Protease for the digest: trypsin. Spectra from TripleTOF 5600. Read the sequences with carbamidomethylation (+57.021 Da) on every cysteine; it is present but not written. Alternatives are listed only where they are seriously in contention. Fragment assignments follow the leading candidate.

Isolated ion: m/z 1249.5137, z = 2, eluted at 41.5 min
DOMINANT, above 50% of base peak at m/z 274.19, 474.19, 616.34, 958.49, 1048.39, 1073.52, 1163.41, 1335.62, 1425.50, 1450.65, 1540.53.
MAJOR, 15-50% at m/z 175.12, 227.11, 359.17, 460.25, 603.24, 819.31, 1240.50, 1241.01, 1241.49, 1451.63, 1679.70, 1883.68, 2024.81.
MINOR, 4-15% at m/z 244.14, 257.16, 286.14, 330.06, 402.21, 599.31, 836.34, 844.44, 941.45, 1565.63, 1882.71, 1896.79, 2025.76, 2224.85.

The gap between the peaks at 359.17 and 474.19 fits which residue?
gap=115.02; residue=aspartate (D); residue mass=115.03

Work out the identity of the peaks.
y1+ +R (175.12), y2+ +V (274.19), y4+ +GE (460.25), y6+ +GV (616.34), y8+ +VE (844.44), y9+ +N (958.49), y10+ +D (1073.52), y12+ +FD (1335.62), y13+ +D (1450.65), y15+ +ND (1679.70), y18+ +ESE (2024.81), b2+ +SR (244.14), b3+ +D (359.17), b4+ +D (474.19), b5+ +E (603.24), b7+ +SE (819.31), b9+ +ND (1048.39), b10+ +D (1163.41), b12+ +FD (1425.50), b13+ +D (1540.53), b16+ +NVE (1882.71), b20+ (2224.85), y2-NH3+ (257.16), y6-NH3+ (599.31), b2-NH3+ (227.11), precursor-H2O++ (1240.50), precursor-NH3++ (1241.01), internal VEG (286.14)

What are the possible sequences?
#1 SRDDESENDDFDDNVEGVGEVR (0.99)

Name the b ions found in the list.
b2, b3, b4, b5, b7, b9, b10, b12, b13, b16 and b20.